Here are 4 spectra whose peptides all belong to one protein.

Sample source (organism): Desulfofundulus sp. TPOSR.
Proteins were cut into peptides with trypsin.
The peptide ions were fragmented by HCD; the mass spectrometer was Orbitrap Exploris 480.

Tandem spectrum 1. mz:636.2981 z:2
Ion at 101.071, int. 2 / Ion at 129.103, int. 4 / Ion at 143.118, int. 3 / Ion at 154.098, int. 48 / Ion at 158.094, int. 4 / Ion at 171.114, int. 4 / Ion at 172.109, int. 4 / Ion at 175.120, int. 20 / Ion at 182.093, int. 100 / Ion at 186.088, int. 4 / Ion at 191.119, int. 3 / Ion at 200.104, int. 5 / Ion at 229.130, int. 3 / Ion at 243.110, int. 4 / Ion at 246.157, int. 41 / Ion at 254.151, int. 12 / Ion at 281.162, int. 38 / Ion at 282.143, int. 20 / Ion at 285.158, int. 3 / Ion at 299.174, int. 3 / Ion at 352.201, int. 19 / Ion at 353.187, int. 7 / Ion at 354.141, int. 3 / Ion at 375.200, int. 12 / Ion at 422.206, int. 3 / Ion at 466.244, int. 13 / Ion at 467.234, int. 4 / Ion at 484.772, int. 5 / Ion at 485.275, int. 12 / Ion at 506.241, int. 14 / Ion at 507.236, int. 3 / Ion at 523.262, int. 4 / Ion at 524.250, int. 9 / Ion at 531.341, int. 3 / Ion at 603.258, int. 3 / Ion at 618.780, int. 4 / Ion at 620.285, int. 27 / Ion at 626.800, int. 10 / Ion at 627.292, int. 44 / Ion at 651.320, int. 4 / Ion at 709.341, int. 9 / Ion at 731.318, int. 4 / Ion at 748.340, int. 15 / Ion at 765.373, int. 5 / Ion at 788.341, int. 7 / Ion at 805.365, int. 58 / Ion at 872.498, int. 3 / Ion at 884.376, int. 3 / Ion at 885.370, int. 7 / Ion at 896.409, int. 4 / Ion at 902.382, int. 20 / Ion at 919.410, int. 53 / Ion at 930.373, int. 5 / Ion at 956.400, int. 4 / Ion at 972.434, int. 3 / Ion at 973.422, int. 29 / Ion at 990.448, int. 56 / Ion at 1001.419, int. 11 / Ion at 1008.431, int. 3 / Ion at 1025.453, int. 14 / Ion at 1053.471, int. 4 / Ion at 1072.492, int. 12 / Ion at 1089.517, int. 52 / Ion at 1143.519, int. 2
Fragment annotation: y1 +R = 175.120, y2 +A = 246.157, y3 +E = 375.200, y4 +M = 506.241, y5 +N = 620.285, y6 +Q = 748.340, y7 +G = 805.365, y8 +N = 919.410, y9 +A = 990.448, y10 +V = 1089.517, b3 +(pyro)-QAV = 282.143, b4 +A = 353.187, b6 +NG = 524.250, y1-NH3 = 158.094, y2-NH3 = 229.130, y5-NH3 = 603.258, y6-NH3 = 731.318, y7-NH3 = 788.341, y8-NH3 = 902.382, y9-H2O = 972.434, y9-NH3 = 973.422, y10-NH3 = 1072.492, y11-NH3 = 1143.519, b10-H2O = 1008.431, a3 = 254.151, prec-H2O^2 = 627.292, internal AV-CO = 143.118, internal AV = 171.114, internal AN = 186.088, internal QN = 243.110, internal VAN = 285.158, Imm-Q = 101.071
ID: (pyro)-QAVANGQNMEAR [confident]

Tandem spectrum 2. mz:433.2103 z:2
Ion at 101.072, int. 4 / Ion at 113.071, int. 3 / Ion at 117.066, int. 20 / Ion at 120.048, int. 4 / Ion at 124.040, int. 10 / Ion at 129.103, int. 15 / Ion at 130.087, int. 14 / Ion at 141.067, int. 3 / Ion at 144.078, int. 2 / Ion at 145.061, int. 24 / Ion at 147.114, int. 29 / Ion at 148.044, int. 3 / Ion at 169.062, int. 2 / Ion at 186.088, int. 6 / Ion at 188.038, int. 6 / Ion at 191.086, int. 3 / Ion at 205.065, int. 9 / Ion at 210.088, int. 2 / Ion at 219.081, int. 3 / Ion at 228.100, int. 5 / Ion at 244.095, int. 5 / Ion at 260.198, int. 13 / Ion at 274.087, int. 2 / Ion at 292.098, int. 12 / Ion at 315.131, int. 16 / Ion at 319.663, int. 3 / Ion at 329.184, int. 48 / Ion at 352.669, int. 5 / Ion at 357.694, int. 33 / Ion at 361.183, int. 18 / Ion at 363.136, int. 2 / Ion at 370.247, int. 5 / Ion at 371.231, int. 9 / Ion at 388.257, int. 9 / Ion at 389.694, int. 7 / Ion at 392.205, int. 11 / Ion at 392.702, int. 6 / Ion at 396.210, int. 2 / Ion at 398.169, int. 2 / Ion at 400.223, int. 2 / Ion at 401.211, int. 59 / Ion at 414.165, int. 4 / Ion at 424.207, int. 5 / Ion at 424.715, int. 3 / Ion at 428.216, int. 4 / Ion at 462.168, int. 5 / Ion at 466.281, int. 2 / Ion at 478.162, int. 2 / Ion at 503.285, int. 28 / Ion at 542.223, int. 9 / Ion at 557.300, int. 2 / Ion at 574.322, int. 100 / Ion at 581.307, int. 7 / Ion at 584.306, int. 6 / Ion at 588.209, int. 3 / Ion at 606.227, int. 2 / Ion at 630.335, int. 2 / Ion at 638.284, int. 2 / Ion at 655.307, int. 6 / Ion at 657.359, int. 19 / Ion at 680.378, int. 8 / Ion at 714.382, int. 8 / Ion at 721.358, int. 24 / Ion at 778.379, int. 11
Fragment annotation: y1 +K = 147.114, y2 +I = 260.198, y3 +Q = 388.257, y4 +D = 503.285, y5 +A = 574.322, y6 +M(ox) = 721.358, y6^2 = 361.183, y7 +G = 778.379, y7^2 = 389.694, b2 +SG = 145.061, b3 +M(ox) = 292.098, b4 +A = 363.136, b5 +D = 478.162, b6 +Q = 606.227, y1-H2O = 129.103, y1-NH3 = 130.087, y3-H2O = 370.247, y3-NH3 = 371.231, y5-NH3 = 557.300, y6-CH4SO = 657.359, y6-CH4SO^2 = 329.184, y6-NH3^2 = 352.669, y7-CH4SO = 714.382, y7-CH4SO^2 = 357.694, b3-CH4SO = 228.100, b3-H2O = 274.087, b5-CH4SO = 414.165, b6-CH4SO = 542.223, b6-H2O = 588.209, b7-CH4SO = 655.307, a2 = 117.066, prec-CH4SO^2 = 401.211, prec-H2O^2 = 424.207, internal M(ox)A-CO = 191.086, internal GM(ox) = 205.065, internal M(ox)A = 219.081, internal DQ = 244.095, internal ADQ = 315.131, internal ADQI = 428.216, internal M(ox)ADQ = 462.168, Imm-Q = 101.072
ID: SGM(ox)ADQIK [confident]

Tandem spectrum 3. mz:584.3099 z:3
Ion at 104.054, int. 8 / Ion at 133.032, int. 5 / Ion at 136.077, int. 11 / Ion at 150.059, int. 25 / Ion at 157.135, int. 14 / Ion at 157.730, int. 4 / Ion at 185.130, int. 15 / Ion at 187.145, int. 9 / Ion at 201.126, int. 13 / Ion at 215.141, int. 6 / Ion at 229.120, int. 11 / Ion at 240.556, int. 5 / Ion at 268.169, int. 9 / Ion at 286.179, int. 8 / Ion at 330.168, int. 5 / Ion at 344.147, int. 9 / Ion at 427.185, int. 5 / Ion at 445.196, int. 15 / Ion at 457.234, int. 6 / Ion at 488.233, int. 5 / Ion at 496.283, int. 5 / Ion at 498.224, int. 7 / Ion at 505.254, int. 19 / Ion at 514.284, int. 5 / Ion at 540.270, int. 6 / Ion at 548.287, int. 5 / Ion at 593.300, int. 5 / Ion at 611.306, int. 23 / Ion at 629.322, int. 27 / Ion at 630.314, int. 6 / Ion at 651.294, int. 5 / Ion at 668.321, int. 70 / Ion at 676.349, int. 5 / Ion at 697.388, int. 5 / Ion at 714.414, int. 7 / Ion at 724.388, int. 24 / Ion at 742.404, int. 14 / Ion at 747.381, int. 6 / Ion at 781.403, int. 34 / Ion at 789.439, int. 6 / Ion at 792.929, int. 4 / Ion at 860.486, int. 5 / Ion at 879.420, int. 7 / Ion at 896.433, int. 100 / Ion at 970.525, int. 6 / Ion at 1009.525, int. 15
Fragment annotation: y1 +M = 150.059, y4 +RQA = 505.254, y5 +Y = 668.321, y6 +I = 781.403, y7 +D = 896.433, y8 +I = 1009.525, b2 +LA = 185.130, b3 +T = 286.179, b7 = 742.404, b9 +ID = 970.525, y4-NH3 = 488.233, y5-NH3 = 651.294, y7-NH3 = 879.420, b3-H2O = 268.169, b7-H2O = 724.388, b14-NH3^2 = 792.929, a2 = 157.135, internal TL-CO = 187.145, internal ID-CO = 201.126, internal TL = 215.141, internal ID = 229.120, internal EDV = 344.147, internal LEDV = 457.234, internal DIYR = 548.287, Imm-M = 104.054, Imm-Y = 136.077
ID: LATLEDVIDIYRQAM [confident]

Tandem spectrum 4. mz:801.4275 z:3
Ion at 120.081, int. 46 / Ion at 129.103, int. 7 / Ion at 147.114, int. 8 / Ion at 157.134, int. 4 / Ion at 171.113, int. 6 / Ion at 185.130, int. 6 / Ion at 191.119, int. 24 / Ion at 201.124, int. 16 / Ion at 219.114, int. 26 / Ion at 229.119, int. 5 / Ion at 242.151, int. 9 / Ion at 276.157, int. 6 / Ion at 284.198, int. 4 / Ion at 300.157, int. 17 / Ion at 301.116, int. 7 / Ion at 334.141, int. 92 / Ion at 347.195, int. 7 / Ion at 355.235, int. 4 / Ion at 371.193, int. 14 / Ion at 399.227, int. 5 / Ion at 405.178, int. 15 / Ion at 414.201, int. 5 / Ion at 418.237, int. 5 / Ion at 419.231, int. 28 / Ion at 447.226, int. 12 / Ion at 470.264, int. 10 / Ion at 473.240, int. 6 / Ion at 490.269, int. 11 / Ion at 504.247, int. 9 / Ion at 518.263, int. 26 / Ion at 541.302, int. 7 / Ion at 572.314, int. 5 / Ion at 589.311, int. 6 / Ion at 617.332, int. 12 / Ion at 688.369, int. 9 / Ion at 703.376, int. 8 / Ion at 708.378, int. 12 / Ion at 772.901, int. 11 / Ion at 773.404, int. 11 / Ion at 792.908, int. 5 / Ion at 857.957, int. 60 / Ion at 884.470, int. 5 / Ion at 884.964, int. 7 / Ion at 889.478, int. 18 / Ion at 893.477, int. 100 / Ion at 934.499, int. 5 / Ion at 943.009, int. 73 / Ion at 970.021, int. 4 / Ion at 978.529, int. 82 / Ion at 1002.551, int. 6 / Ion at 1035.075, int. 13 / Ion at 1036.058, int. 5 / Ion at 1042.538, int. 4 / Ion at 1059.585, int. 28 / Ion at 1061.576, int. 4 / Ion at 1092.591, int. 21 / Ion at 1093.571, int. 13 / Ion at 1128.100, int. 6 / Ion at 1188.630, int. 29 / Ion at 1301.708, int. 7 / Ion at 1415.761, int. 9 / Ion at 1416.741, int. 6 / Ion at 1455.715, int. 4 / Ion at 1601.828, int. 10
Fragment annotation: y1 +K = 147.114, y2 +E = 276.157, y3 +A = 347.195, y6 +REA = 703.376, y8 +SV = 889.478, y10 +GL = 1059.585, y11 +E = 1188.630, y12 +I = 1301.708, y13 +N = 1415.761, y13^2 = 708.378, y14^2 +E = 772.901, y15 +G = 1601.828, y16^2 +L = 857.957, y17^2 +A = 893.477, y18^2 +V = 943.009, y19^2 +A = 978.529, y20^2 +I = 1035.075, y21^2 +D = 1092.591, y22^2 +A = 1128.100, b2 +FA = 219.114, b3 +D = 334.141, b4 +I = 447.226, b5 +A = 518.263, b6 +V = 617.332, b7 +A = 688.369, y1-H2O = 129.103, y15-NH3^2 = 792.908, y17-H2O^2 = 884.470, y17-NH3^2 = 884.964, y18-NH3^2 = 934.499, y19-NH3^2 = 970.021, a2 = 191.119, a4 = 419.231, a5 = 490.269, internal IA-CO = 157.134, internal AV = 171.113, internal IA = 185.130, internal LS = 201.124, internal DI = 229.119, internal AVA = 242.151, internal IAV = 284.198, internal ADI = 300.157, internal GEN = 301.116, internal IAVA = 355.235, internal ADIA = 371.193, internal DIAV = 399.227, internal LGEN = 414.201, Imm-F = 120.081, y14^2 isotope = 773.404
ID: FADIAVALGENIEGLSVREAAEK [confident]

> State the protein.
Iron-containing alcohol dehydrogenase (GFC01_00315, A0A6N7IMC2, Desulfofundulus thermobenzoicus).

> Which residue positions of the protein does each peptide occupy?
SGMADQIK (49-56), QAVANGQNMEAR (233-244), FADIAVALGENIEGLSVREAAEK (304-326), LATLEDVIDIYRQAM (373-387).

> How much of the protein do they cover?
15% of the protein: 58 of 387 residues.